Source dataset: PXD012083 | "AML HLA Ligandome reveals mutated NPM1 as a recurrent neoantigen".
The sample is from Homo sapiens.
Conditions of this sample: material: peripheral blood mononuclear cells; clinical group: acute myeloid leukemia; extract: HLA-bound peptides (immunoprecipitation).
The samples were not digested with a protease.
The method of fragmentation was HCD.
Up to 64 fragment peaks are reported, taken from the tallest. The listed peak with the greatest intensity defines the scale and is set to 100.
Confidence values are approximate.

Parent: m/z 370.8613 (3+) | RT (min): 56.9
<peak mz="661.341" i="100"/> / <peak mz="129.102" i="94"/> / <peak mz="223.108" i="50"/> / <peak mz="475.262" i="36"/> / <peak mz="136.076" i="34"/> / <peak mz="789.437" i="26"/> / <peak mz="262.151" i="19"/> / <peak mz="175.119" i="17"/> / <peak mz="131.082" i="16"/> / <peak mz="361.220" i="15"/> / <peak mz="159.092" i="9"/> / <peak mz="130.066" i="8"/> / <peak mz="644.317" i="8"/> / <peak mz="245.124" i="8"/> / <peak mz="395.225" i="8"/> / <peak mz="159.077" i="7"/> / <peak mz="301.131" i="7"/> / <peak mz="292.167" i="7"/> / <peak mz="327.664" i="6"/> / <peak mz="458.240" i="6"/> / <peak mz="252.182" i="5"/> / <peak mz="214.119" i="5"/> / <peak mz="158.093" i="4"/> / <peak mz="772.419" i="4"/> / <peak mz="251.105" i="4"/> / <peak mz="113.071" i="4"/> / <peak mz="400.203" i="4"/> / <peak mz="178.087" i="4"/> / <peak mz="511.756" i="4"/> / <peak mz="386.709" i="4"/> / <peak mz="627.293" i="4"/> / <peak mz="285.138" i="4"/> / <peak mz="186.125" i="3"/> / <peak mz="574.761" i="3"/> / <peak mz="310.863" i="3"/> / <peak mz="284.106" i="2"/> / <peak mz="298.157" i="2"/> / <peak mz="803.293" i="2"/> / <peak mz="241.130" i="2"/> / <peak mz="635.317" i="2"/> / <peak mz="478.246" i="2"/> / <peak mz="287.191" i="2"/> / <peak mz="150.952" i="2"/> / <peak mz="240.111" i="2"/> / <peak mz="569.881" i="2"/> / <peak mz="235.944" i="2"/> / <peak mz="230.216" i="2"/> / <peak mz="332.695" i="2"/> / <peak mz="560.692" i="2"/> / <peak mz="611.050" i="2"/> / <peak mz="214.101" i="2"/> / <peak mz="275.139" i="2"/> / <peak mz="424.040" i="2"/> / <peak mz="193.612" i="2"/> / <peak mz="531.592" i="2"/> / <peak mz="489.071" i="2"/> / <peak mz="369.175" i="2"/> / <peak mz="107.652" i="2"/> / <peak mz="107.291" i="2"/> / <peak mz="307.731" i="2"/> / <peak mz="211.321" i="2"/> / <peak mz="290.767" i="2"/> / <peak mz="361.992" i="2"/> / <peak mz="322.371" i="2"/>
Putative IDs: {"ASYKWNVSR": "near certain"}
Theoretical neutral mass: 1109.5618 Da
Error: +0.3 ppm
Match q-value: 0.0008
Protein's organism: Homo sapiens
Stretches of unproven order: A1-S2
Fragment assignments: [(131.082, "a2"), (136.076, "immonium Y"), (158.093, "y1-NH3"), (159.077, "b2"), (159.092, "immonium W"), (175.119, "y1"), (186.125, "int(NV-CO)"), (214.119, "int(NV)"), (223.108, "int(SY-CO)"), (245.124, "y2-NH3"), (251.105, "int(SY)"), (262.151, "y2"), (292.167, "int(YK)"), (301.131, "int(WN)"), (361.220, "y3"), (386.709, "y6-NH3 2+"), (395.225, "y6 2+"), (458.240, "y4-NH3"), (475.262, "y4"), (478.246, "int(YKW)"), (511.756, "y8-NH3 2+"), (644.317, "y5-NH3"), (661.341, "y5"), (789.437, "y6")]